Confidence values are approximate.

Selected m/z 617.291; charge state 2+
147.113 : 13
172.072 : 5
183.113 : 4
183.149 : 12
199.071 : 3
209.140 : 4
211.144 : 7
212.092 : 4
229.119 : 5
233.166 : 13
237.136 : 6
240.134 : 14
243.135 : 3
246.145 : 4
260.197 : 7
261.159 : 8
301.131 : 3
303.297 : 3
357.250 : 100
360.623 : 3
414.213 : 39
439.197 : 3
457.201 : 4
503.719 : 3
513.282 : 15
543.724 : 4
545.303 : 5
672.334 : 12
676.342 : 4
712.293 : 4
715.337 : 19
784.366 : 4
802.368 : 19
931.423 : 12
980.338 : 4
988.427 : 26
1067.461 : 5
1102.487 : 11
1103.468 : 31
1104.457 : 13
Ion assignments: y2 = 246.145; b3 = 414.213; b4 = 513.282; b6 = 715.337; b7 = 802.368; b8 = 931.423; b9 = 988.427; b10 = 1102.487; y2-NH3 = 229.119; y10-NH3 = 1103.468; b7-H2O = 784.366; b8-H2O(2+) = 457.201; int GN = 172.072; int HV-CO = 209.140; int HV = 237.136; int YH = 301.131
Sequences that fit:
* LYHVSDSEGNL (confidence 99%)
Molecular formula: C53H80N14O20
Calculated monoisotopic mass: 1232.5673 Da
Matched intensity: 45%
Backbone bonds with an ion: 7 of 10
Taxon: Homo sapiens
Cleavage: one end was not made by the enzyme

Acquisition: Biological source: Homo sapiens. Recorded for this sample: strain: LS174T; material: colon epithelial cell line. Enzyme used for proteolysis: trypsin. The instrument was Q Exactive. These are deconvoluted peaks, so an ion of higher charge, the precursor included, can appear at its 1+ m/z.